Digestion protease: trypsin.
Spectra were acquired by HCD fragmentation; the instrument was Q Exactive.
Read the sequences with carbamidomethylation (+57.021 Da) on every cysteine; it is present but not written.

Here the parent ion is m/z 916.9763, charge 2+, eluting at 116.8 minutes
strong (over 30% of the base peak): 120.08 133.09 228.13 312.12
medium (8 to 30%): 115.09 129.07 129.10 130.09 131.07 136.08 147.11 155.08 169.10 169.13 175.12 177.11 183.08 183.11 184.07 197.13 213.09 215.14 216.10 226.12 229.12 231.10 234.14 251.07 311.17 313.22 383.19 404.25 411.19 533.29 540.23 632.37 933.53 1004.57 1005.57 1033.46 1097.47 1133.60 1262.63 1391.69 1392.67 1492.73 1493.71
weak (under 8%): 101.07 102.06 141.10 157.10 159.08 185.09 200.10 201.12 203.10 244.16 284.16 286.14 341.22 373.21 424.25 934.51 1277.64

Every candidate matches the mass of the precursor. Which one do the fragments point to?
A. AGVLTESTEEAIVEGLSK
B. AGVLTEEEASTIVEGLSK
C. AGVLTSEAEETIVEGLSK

Best fit: B
Number of matched b and y ions: 11 for A, 14 for B and 10 for C.

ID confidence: near certain
Matched peaks:
a2 101.07
Imm-E 102.06
b2 129.07
y1-H2O 129.10
y1-NH3 130.09
y1 147.11
b3 228.13
y2 234.14
internal-VEG 286.14
a4 313.22
b4 341.22
internal-ASTI 373.21
y4 404.25
b5-H2O 424.25
y5 533.29
y6 632.37
y9 933.53
y10 1004.57
y10 isotope 1005.57
y11 1133.60
y12 1262.63
y13 1391.69
y14 1492.73